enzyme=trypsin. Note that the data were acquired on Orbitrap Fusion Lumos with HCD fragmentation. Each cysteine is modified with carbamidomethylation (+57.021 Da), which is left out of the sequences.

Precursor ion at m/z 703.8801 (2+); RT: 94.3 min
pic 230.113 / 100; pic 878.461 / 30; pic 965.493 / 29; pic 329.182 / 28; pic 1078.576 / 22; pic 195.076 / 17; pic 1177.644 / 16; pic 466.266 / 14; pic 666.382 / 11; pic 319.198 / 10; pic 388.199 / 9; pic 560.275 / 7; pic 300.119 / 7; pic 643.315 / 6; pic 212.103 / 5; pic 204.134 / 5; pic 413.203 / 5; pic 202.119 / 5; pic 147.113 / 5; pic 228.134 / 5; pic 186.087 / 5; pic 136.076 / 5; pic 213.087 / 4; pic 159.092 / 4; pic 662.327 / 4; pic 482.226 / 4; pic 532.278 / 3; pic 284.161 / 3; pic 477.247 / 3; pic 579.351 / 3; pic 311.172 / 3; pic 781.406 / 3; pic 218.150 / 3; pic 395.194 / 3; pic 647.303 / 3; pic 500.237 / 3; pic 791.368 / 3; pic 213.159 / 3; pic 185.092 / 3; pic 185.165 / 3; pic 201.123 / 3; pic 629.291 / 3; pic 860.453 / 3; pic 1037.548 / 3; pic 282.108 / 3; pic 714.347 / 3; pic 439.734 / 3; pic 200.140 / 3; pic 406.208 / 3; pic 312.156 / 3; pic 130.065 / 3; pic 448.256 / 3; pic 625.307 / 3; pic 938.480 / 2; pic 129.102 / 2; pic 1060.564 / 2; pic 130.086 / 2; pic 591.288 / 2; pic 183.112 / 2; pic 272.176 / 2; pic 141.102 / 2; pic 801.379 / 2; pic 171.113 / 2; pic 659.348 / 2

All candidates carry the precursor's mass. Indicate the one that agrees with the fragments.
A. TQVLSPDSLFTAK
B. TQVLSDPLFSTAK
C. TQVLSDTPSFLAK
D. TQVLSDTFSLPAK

A

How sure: 99%
What each peak is: 230.113 b(2), 878.461 y(8), 965.493 y(9), 329.182 b(3), 1078.576 y(10), 1177.644 y(11), 466.266 y(4), 666.382 y(6), 319.198 y(3), 560.275 int(PDSLF), 300.119 int(SPD), 212.103 b(2)-H2O, 413.203 int(LSPD), 202.119 a(2), 147.113 y(1), 228.134 int(QV), 213.087 b(2)-NH3, 579.351 y(5), 311.172 b(3)-H2O, 781.406 y(7), 218.150 y(2), 213.159 int(VL), 185.092 int(SP), 185.165 int(VL-CO), 201.123 y(2)-NH3, 860.453 y(8)-H2O, 282.108 int(SPD-H2O), 439.734 y(8)^2+, 200.140 y(2)-H2O, 312.156 b(3)-NH3, 448.256 y(4)-H2O, 129.102 y(1)-H2O, 1060.564 y(10)-H2O, 130.086 y(1)-NH3